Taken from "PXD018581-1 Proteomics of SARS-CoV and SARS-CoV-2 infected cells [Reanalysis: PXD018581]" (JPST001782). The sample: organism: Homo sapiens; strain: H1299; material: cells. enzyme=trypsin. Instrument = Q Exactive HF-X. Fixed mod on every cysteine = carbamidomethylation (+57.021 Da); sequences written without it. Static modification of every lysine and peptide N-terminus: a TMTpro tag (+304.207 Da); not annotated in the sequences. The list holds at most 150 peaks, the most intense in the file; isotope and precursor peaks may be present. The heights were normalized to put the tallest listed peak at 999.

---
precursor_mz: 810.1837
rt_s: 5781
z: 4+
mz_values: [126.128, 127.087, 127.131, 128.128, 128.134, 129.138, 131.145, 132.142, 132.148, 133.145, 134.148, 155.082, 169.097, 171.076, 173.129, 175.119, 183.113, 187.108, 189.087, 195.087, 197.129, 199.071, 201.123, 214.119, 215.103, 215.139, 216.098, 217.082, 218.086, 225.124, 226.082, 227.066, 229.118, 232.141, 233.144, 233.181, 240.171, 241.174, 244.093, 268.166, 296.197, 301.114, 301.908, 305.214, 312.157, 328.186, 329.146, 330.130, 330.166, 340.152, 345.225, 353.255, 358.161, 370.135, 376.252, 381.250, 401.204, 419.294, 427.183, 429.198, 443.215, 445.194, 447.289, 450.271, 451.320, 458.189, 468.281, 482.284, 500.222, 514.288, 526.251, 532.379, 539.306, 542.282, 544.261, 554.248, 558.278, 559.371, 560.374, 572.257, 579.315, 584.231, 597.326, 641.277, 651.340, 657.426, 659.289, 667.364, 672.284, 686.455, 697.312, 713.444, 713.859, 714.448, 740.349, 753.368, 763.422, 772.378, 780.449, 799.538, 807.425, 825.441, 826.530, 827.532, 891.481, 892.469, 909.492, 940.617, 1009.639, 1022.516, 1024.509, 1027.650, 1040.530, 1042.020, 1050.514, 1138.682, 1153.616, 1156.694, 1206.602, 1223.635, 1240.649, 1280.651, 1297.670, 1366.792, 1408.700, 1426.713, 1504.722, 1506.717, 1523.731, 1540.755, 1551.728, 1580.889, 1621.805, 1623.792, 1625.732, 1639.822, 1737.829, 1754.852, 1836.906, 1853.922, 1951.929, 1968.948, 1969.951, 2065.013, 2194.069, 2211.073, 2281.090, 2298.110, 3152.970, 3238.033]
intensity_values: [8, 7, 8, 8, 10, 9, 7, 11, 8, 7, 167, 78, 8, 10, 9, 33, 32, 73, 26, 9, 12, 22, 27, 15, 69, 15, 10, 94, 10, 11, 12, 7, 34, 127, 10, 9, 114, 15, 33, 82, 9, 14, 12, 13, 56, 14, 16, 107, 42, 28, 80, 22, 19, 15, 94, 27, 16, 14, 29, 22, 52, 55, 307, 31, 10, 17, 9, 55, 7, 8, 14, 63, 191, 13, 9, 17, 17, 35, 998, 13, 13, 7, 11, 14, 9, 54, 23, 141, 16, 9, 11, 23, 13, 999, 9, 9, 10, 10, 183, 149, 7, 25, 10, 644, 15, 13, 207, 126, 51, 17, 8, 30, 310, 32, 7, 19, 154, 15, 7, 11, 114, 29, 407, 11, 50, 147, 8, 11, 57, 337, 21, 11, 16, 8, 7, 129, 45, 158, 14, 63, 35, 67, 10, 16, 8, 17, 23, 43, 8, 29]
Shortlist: {"AALPGILSELDVDVNEGSLMELQGHIGR": "confident, 99%"}
Molecular formula: C134[13C]7H234N36[15N]2O46S
Theoretical neutral mass: 3236.7036 Da
Bond coverage: 27 of 27
Measured neutral mass: 3236.706 Da
Order taken from the database: none
Peak labels:
* 126.128 = tag reporter
* 127.087 = int PG-CO
* 127.131 = tag reporter
* 128.128 = tag reporter
* 128.134 = tag reporter
* 129.138 = tag reporter
* 131.145 = tag reporter
* 132.142 = tag reporter
* 132.148 = tag reporter
* 133.145 = tag reporter
* 134.148 = tag reporter
* 155.082 = int PG
* 173.129 = int LS-CO
* 175.119 = y1
* 183.113 = int LS-H2O
* 187.108 = int DV-CO
* 189.087 = int SE-CO
* 195.087 = int GH
* 199.071 = int SE-H2O
* 201.123 = int LS
* 214.119 = int VN
* 215.103 = int DV
* 216.098 = int NE-CO
* 217.082 = int SE
* 218.086 = int SE iso1
* 226.082 = int NE-H2O
* 229.118 = int LD
* 232.141 = y2
* 233.144 = y2 iso1
* 244.093 = int NE
* 268.166 = int LPG
* 301.114 = int NEG
* 305.214 = whole tag
* 312.157 = int LSE-H2O
* 328.186 = int LDV
* 329.146 = int DVN
* 330.130 = int DVD
* 330.166 = int LSE
* 340.152 = int ELD-H2O
* 345.225 = y3
* 358.161 = int ELD
* 376.252 = b1
* 381.250 = int LPGI
* 419.294 = a2
* 429.198 = int DVDV
* 443.215 = int LDVD
* 445.194 = int SELD
* 447.289 = b2
* 458.189 = int DVNE
* 468.281 = int PGILS
* 482.284 = y4
* 532.379 = a3
* 539.306 = y5
* 560.374 = b3
* 597.326 = int PGILSE
* 657.426 = b4
* 667.364 = y6
* 686.455 = a5
* 713.859 = y13++
* 714.448 = b5
* 763.422 = y7-NH3
* 780.449 = y7
* 799.538 = a6
* 827.532 = b6
* 891.481 = y8-H2O
* 892.469 = y8-NH3
* 909.492 = y8
* 940.617 = b7
* 1009.639 = b8-H2O
* 1022.516 = y9-H2O
* 1027.650 = b8
* 1040.530 = y9
* 1138.682 = b9-H2O
* 1153.616 = y10
* 1156.694 = b9
* 1240.649 = y11
* 1280.651 = y12-NH3
* 1297.670 = y12
* 1366.792 = b11-H2O
* 1408.700 = y13-H2O
* 1426.713 = y13
* 1523.731 = y14-NH3
* 1540.755 = y14
* 1580.889 = b13-H2O
* 1621.805 = y15-H2O
* 1639.822 = y15
* 1737.829 = y16-NH3
* 1754.852 = y16
* 1836.906 = y17-NH3
* 1853.922 = y17
* 1951.929 = y18-NH3
* 1968.948 = y18
* 1969.951 = y18 iso1
* 2065.013 = y19-NH3
* 2211.073 = y20
* 2281.090 = y21-NH3
* 2298.110 = y21